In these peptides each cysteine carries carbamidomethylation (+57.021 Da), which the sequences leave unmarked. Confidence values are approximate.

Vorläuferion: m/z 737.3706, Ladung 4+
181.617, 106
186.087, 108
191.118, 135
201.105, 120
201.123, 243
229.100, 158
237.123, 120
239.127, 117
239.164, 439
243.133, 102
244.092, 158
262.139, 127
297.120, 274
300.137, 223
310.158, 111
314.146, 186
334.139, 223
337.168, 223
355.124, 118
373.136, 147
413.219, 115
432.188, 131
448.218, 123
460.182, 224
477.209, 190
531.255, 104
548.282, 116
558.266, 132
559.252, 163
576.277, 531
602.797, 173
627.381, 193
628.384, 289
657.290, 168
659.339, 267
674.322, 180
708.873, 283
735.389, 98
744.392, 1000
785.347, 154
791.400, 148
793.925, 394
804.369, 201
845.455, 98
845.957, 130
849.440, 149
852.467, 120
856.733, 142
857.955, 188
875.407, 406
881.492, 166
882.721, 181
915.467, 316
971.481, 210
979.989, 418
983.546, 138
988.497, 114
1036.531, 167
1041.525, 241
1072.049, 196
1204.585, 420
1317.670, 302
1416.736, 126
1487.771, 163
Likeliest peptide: QGQYVPMAIEDQVAVIYCGVRGHLDK 0.99
PTMs: only the fixed ones; Molecular formula: C129H204N36O39S2; Mass error: +0.2 ppm; Intensity explained: 70%; Cleavages seen: 17 of 25; Source protein: ATP synthase subunit alpha, mitochondrial (blw, P35381); Protein positions: 472-497; Observed mass: 2945.453 Da; Order not shown by the fragments: Q1-G2, P6-M7, G19-L24, D25-K26
Fragment annotation: y13²⁺ at 744.392, b5 at 576.277, y10 at 1204.585, y17²⁺ at 979.989, b8 at 875.407, y14²⁺ at 793.925, y16²⁺ at 915.467, y11 at 1317.670, y12²⁺ at 708.873, b3-NH3 at 297.120, y11²⁺ at 659.339, y9 at 1041.525, b4-NH3 at 460.182, int. PMA at 300.137, b7 at 804.369, y19²⁺ at 1072.049, b4 at 477.209, y15²⁺ at 857.955, b3 at 314.146, y10²⁺ at 602.797, int. PMAIED at 657.290, y18²⁺ at 1036.531, y8 at 881.492, b5-NH3 at 559.252, y13 at 1487.771, int. PM at 229.100, int. DQ at 244.092, y15-NH3²⁺ at 849.440, int. EDQ at 373.136, b5-H2O at 558.266, y2 at 262.139, y12 at 1416.736, int. GQYV at 448.218, int. PM-CO at 201.105, int. EDQ-H2O at 355.124, a5 at 548.282, int. PMAI at 413.219, b9 at 988.497, b2 at 186.087, int. IE at 243.133, y13-H2O²⁺ at 735.389

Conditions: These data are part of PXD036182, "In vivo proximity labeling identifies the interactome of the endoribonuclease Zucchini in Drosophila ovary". Taxonomy: Drosophila melanogaster. Experimental condition: material: ovary; extract: streptavidin-enriched biotinylated peptides. The proteins underwent trypsin digestion. These are HCD spectra acquired on Orbitrap Eclipse.